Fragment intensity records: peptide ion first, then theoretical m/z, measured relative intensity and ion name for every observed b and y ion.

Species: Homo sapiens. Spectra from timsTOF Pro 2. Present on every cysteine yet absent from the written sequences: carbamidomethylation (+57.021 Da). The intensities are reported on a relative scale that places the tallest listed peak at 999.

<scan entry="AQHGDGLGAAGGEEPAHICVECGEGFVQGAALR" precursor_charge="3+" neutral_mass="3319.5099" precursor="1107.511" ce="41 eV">
<mass>1652.752 1561.214 1492.721 1492.685 1393.653 1321.608 1293.097 1035.996 992.454 964.439 918.516 834.890 807.374 778.348 679.316 615.357 566.232 487.299 337.162</mass>
<RelativeIntensity>577 390 837 455 390 788 162 934 317 999 699 975 390 577 577 942 918 796 666</RelativeIntensity>
<assignment>"y15+" "y31++" "y14+" "y30++" "y13+" "y26++" "y25++" "y19++" "b12+" "b20++" "y9+" "b18++" "b9+" "b17++" "b7+" "y6+" "b6+" "y5+" "b3+"</assignment>
</scan>

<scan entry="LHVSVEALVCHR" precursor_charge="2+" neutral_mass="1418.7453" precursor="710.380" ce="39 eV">
<mass>1169.609 1070.541 983.509 884.441 665.362 350.219 251.150</mass>
<RelativeIntensity>469 112 489 520 673 999 979</RelativeIntensity>
<assignment>"y10+" "y9+" "y8+" "y7+" "b6+" "b3+" "b2+"</assignment>
</scan>

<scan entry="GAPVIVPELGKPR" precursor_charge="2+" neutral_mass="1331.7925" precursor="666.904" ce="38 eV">
<mass>1204.741 1107.688 1008.620 895.536 796.468 699.415 570.372 537.340 457.288 438.271 325.187 272.172</mass>
<RelativeIntensity>529 230 353 599 999 491 566 369 320 422 443 422</RelativeIntensity>
<assignment>"y11+" "y10+" "y9+" "y8+" "y7+" "y6+" "y5+" "b6+" "y4+" "b5+" "b4+" "y2+"</assignment>
</scan>

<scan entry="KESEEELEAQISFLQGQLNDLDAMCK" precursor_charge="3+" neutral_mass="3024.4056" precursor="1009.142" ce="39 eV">
<mass>1264.566 1173.527 974.431 973.971 966.402 926.950 909.941 870.408 852.359 845.389 817.401 760.859 696.816 643.809 624.248 603.262 587.267 438.184 307.143</mass>
<RelativeIntensity>999 483 255 530 275 537 550 557 154 818 992 644 657 952 623 818 885 952 879</RelativeIntensity>
<assignment>"y11+" "b10+" "b8+" "b17++" "y8+" "y16++" "b16++" "y15++" "y7+" "b7+" "b14++" "b13++" "y12++" "b11++" "y5+" "b5+" "b10++" "y3+" "y2+"</assignment>
</scan>

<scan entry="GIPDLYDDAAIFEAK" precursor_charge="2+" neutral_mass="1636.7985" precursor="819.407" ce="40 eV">
<mass>1467.700 1420.663 1255.620 1142.536 1031.468 979.473 864.446 749.419 678.382 659.340 607.345 496.277 494.261 268.166</mass>
<RelativeIntensity>566 349 897 138 319 433 379 541 463 271 933 60 999 451</RelativeIntensity>
<assignment>"y13+" "b13+" "y11+" "y10+" "b10+" "y9+" "y8+" "y7+" "y6+" "b6+" "y5+" "b5+" "y4+" "b3+"</assignment>
</scan>

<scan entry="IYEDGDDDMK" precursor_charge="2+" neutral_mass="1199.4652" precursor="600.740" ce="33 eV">
<mass>1087.388 924.325 923.326 795.283 680.256 623.234 508.207 393.180 278.153 277.155</mass>
<RelativeIntensity>626 999 140 842 735 280 235 496 430 82</RelativeIntensity>
<assignment>"y9+" "y8+" "b8+" "y7+" "y6+" "y5+" "y4+" "y3+" "y2+" "b2+"</assignment>
</scan>